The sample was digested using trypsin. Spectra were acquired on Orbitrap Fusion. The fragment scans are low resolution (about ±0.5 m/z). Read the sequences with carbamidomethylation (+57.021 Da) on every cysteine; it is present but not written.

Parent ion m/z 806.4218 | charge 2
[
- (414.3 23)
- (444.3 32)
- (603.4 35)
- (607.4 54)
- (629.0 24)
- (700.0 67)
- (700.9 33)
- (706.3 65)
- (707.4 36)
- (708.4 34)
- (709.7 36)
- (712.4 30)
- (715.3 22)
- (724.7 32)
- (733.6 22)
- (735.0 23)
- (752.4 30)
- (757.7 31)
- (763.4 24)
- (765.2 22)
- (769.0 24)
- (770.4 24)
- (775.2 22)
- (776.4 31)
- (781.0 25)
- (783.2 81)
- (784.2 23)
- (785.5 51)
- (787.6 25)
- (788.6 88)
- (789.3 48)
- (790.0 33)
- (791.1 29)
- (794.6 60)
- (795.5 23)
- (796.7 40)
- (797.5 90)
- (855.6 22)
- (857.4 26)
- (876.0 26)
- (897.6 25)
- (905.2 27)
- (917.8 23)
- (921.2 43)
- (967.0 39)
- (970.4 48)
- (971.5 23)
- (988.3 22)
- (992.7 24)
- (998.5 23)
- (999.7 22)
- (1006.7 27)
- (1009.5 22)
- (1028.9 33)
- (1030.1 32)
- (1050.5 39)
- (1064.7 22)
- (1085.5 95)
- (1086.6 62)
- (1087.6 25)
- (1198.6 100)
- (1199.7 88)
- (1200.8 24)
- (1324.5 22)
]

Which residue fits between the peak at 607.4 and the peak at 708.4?
Gap 101.0: threonine (T), residue mass 101.0.

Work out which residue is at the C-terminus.
Arginine, symbol R.

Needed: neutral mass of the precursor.
Neutral mass = 2 × (m/z − 1.00728) = 1610.829 Da.

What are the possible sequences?
- SINVIDDFTYGVIR, probability 99%

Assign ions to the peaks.
414.3 b4, 444.3 y4, 607.4 y5, 706.3 y12^2+, 708.4 y6, 763.4 y13^2+, 797.5 precursor-H2O^2+, 855.6 y7, 970.4 y8, 971.5 y8 isotope, 1085.5 y9, 1086.6 y9 isotope, 1198.6 y10, 1199.7 y10 isotope, 1324.5 b12

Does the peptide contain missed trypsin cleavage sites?
No, none.

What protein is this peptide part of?
Cytochrome P450 (KP509_25G013400, A0A8T2RMS2), residues 259 to 272.

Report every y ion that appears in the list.
y4, y5, y6, y7, y8, y9, y10, y12 and y13.